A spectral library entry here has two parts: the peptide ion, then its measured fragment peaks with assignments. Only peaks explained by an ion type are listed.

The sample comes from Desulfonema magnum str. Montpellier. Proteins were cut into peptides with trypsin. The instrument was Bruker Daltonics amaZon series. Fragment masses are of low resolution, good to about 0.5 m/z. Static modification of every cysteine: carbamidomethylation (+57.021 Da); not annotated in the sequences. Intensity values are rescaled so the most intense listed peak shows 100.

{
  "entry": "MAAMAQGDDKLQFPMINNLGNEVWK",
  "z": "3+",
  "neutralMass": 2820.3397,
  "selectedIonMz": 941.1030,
  "ms2": [[704.49, 35, "b13^2+"], [707.88, 36, "y12^2+"], [732.42, 33, "y6"], [781.39, 50, "y13^2+"], [818.41, 22, "b15^2+"], [931.96, 67, "b17^2+"], [989.03, 88, "b18^2+"], [1045.57, 100, "b19^2+"], [1073.59, 50, "y9"], [1131.00, 20, "b21^2+"], [1195.53, 15, "b22^2+"], [1245.09, 66, "b23^2+"], [1260.61, 16, "b12"], [1310.04, 23, "y23^2+"], [1338.19, 45, "b24^2+"], [1414.63, 18, "y12"], [2657.26, 32, "b24-H2O"]]
}
ID confidence: 99%

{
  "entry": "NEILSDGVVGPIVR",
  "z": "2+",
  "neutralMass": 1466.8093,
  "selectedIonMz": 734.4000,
  "ms2": [[244.16, 12, "b2"], [357.21, 14, "b3"], [484.34, 41, "y4"], [540.21, 12, "b5-NH3"], [541.44, 100, "y5"], [640.47, 42, "y6"], [779.41, 17, "y8-NH3"], [796.51, 18, "y8"], [828.42, 72, "b8"], [910.53, 31, "b9-NH3"], [911.53, 47, "y9"], [927.50, 63, "b9"], [984.62, 38, "b10"]]
}
ID confidence: 99%